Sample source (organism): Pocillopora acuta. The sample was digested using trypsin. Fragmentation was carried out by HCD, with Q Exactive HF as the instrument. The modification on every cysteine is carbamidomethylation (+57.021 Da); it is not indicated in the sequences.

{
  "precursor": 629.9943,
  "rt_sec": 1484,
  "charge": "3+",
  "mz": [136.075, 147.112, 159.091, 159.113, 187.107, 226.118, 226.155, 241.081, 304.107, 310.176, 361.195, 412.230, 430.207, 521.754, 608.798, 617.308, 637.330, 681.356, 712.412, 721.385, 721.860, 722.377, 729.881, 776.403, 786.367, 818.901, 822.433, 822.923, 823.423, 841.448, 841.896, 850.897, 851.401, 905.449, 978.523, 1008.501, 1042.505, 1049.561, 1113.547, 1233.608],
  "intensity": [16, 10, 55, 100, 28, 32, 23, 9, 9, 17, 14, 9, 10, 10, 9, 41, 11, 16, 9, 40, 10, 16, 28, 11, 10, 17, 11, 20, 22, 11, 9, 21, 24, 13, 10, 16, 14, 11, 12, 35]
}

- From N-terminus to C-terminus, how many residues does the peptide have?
  The peptide has 18 residues.

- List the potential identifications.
  GSVWPKPQGETPSGAVYK (confident)

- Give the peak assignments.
  internal SV-CO at 159.11; immonium W at 159.09; y_12^2 at 617.31; y_7 at 721.39; y_12 at 1233.61; b_3-H2O at 226.12; y_14^2 at 729.88; internal SV at 187.11; internal PK at 226.16; y_15^2 isotope at 823.42; y_15^2 at 822.92; y_2 at 310.18; y_13^2 at 681.36; immonium Y at 136.08; y_10 at 1008.50; y_7^2 at 361.20; internal PKPQGE at 637.33; y_8 at 822.43; y_1 at 147.11; b_4 at 430.21; internal WPK at 412.23; y_12-NH3^2 at 608.80

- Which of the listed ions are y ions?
  y1, y2, y7, y8, y10, y12, y13, y14 and y15.

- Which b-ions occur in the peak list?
  b4.

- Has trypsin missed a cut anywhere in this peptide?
  No.